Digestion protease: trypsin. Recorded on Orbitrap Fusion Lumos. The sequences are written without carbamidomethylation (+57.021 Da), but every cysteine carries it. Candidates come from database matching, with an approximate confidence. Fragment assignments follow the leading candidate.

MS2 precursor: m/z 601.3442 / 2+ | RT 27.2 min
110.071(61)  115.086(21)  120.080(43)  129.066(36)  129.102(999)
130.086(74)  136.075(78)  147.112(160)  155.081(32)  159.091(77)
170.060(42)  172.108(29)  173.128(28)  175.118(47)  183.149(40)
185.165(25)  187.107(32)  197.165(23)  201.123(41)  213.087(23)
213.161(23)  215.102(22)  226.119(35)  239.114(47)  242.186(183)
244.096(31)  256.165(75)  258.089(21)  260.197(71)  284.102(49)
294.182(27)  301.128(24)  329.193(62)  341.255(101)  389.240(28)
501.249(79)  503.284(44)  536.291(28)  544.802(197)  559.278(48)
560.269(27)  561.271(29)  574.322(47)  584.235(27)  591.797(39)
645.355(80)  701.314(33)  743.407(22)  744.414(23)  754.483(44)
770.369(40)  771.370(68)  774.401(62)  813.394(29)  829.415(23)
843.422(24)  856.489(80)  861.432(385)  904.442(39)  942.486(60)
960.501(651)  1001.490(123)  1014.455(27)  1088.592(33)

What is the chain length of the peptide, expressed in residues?
Its length is 11 residues.

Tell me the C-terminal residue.
K, lysine.

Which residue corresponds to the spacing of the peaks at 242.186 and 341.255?
Gap 99.069: valine (V), residue mass 99.068.

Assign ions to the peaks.
129.102  y_1-H2O
130.086  y_1-NH3
147.112  y_1
187.107  int. VS
242.186  b_2
260.197  y_2
341.255  b_3
389.240  y_3
503.284  y_4
536.291  y_10-NH3++
544.802  y_10++
574.322  y_5
645.355  y_6
774.401  y_7
843.422  y_8-H2O
861.432  y_8
942.486  b_9
960.501  y_9
1088.592  y_10

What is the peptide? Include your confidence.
{"IKVSEAANELK": "99%"}

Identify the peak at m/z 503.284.
m/z 503.284 is due to y_4, that is, the last 4 residues (NELK), charge 1+.